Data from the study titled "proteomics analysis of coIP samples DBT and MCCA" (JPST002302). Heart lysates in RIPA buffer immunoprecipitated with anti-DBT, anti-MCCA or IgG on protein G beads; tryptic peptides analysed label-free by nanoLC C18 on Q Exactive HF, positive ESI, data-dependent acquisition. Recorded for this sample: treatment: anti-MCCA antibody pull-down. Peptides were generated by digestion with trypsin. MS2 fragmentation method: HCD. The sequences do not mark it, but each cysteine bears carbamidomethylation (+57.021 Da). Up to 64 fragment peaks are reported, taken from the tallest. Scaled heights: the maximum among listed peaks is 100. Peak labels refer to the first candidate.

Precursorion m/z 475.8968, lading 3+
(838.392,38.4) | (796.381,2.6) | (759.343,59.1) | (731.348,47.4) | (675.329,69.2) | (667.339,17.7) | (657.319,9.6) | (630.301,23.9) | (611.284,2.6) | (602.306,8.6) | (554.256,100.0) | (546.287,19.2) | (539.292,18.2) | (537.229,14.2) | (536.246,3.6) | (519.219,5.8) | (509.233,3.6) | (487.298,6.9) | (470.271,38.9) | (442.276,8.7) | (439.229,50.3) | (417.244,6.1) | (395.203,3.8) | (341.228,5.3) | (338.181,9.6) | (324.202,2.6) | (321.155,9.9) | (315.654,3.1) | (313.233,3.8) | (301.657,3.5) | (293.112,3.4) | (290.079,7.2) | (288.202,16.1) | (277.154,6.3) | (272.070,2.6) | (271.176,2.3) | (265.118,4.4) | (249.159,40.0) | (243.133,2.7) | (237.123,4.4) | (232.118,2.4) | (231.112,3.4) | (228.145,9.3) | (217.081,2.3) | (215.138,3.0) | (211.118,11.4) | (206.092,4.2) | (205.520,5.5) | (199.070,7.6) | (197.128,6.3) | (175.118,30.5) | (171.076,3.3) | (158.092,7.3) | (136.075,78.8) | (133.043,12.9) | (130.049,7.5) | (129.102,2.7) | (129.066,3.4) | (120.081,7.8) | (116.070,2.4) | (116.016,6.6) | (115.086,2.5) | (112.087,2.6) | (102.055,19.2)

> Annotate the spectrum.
{"E immonium": 102.055, "R-NH3 immonium": 112.087, "C(cam) immonium": 133.043, "Y immonium": 136.075, "y1-NH3": 158.092, "y1": 175.118, "int(DT-H2O)": 199.070, "b2-NH3": 211.118, "int(LE-CO)": 215.138, "int(DT)": 217.081, "b2": 228.145, "int(TY-CO)": 237.123, "int(LE)": 243.133, "int(TY)": 265.118, "int(EC-H2O)": 272.070, "int(EC)": 290.079, "a3": 313.233, "b5(2+)": 315.654, "y2-NH3": 321.155, "b3-NH3": 324.202, "y2": 338.181, "b3": 341.228, "y3": 439.229, "a4": 442.276, "b4": 470.271, "y4-H2O": 536.246, "y4-NH3": 537.229, "y4": 554.256, "a5": 602.306, "b5": 630.301, "y5": 667.339, "a6": 731.348, "b6": 759.343, "y6": 796.381}

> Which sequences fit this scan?
ARLECEIDTYR (very high, 99%)